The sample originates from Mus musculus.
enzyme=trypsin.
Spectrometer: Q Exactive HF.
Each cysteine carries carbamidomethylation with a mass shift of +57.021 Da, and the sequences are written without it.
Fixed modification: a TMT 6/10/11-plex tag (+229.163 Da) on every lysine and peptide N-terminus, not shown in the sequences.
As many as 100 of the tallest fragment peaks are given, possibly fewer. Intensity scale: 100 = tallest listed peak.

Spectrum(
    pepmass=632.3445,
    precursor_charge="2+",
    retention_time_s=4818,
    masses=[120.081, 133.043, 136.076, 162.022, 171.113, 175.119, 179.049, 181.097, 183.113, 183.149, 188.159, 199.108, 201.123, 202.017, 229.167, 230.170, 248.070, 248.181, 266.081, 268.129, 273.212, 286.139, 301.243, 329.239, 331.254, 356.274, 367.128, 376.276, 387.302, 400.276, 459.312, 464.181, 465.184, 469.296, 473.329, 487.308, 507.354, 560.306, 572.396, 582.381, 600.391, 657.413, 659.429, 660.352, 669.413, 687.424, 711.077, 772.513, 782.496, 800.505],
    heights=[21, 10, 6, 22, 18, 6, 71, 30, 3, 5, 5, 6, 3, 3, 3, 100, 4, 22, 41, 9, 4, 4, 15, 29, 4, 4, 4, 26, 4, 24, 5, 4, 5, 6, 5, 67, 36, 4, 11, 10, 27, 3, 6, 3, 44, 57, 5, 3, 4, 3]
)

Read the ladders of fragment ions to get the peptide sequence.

The precursor ion (m/z 632.3445, charge 2+) has a neutral mass of 1262.674 Da.

y series (read from the C-terminus; start 19.018, water plus a proton):
y1 179.049: +160.031 = C(+57.02)
y2 266.081: +87.032 = S
y3 367.128: +101.047 = T
y4 464.181: +97.053 = P
Going from the last y ion to the whole peptide (MH+): 799.50 = residues not identified by this step

b-ion ladder, read starting at the N-terminus, from a single proton (1.007):
b1 329.239: +328.232 = V with the terminal +229.16
b2 400.276: +71.037 = A
b3 487.308: +87.032 = S
b4 600.391: +113.083 = L/I
b5 687.424: +87.033 = S
b6 800.505: +113.081 = L/I

matched_peptide = VASISLPTSC; calculated_mass = 1262.674 Da. Telling L from I takes more than these masses.

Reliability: almost certain
What each peak is:
* 133.043 = imm. C(cam)
* 171.113 = internal PT-CO
* 179.049 = y1
* 181.097 = internal PT-H2O
* 183.113 = internal SI-H2O
* 199.108 = internal PT
* 201.123 = internal SI
* 230.170 = tag ion
* 248.070 = y2-H2O
* 266.081 = y2
* 268.129 = internal PTS-H2O
* 286.139 = internal PTS
* 301.243 = a1
* 329.239 = b1
* 367.128 = y3
* 400.276 = b2
* 459.312 = a3
* 464.181 = y4
* 469.296 = b3-H2O
* 487.308 = b3
* 572.396 = a4
* 582.381 = b4-H2O
* 600.391 = b4
* 659.429 = a5
* 669.413 = b5-H2O
* 687.424 = b5
* 772.513 = a6
* 782.496 = b6-H2O
* 800.505 = b6